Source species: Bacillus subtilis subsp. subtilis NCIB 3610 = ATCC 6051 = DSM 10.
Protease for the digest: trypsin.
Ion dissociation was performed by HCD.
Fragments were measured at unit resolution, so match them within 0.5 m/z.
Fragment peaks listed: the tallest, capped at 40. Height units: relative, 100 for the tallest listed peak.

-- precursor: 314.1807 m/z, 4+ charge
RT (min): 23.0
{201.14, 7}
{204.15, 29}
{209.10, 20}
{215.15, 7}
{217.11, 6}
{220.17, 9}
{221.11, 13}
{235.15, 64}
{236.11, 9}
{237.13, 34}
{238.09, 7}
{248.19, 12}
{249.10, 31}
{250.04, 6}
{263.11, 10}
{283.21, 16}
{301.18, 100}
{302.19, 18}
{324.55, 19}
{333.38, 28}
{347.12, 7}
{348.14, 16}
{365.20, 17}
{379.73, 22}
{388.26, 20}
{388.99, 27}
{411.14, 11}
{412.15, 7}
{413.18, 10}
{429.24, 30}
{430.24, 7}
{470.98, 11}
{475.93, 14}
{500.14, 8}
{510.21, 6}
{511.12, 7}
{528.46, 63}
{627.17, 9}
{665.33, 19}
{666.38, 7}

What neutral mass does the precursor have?
By the relation M = (m/z − 1.00728) × 4, M is 1252.694 Da.

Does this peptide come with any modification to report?
Modifications to report: none.

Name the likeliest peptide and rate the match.
* VVDFQHVKPGK: 99%

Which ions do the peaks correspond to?
m/z 301.18: y3
m/z 528.46: y9(2+)
m/z 429.24: y4
m/z 204.15: y2
m/z 333.38: y6(2+)
m/z 665.33: y6
m/z 283.21: y3-H2O
m/z 470.98: y8(2+)
m/z 413.18: b7(2+)
m/z 666.38: y6 iso1
m/z 430.24: y4 iso1
m/z 215.15: y4(2+)

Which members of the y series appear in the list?
y2, y3, y4, y6, y8 and y9.

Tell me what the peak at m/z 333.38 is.
The ion at m/z 333.38 is y6(2+), corresponding to the last 6 residues (HVKPGK), charge 2+.

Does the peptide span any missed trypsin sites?
There are none.